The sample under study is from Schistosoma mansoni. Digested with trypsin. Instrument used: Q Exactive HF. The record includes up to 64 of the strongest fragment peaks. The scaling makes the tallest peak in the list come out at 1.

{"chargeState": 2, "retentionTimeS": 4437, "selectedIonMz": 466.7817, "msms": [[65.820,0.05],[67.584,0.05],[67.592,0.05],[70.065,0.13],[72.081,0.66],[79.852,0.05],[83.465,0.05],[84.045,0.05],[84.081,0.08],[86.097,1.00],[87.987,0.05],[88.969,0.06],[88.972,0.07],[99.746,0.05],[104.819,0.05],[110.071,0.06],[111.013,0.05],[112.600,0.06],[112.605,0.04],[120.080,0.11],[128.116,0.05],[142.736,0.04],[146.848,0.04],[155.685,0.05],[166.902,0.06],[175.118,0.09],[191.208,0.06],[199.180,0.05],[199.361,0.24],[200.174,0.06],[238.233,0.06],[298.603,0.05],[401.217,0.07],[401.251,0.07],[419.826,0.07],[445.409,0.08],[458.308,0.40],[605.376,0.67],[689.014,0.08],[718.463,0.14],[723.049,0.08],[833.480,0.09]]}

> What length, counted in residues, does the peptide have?
Residues: 8.

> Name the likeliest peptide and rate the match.
VDLFGLLR - 99%

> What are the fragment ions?
immonium V at 72.081; immonium L/I at 86.097; immonium F at 120.080; y1 at 175.118; y4 at 458.308; y5 at 605.376; y6 at 718.463; y7 at 833.480

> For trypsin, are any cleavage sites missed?
None present.

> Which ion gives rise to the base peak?
The ion observed at m/z 86.097 is immonium L/I. It represents the immonium ion of leucine or isoleucine.

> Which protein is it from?
Putative importin beta-1 (G4VHN1), residues 35 to 42.

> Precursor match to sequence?
A theoretical m/z of 466.7818 puts the error at -0.3 ppm.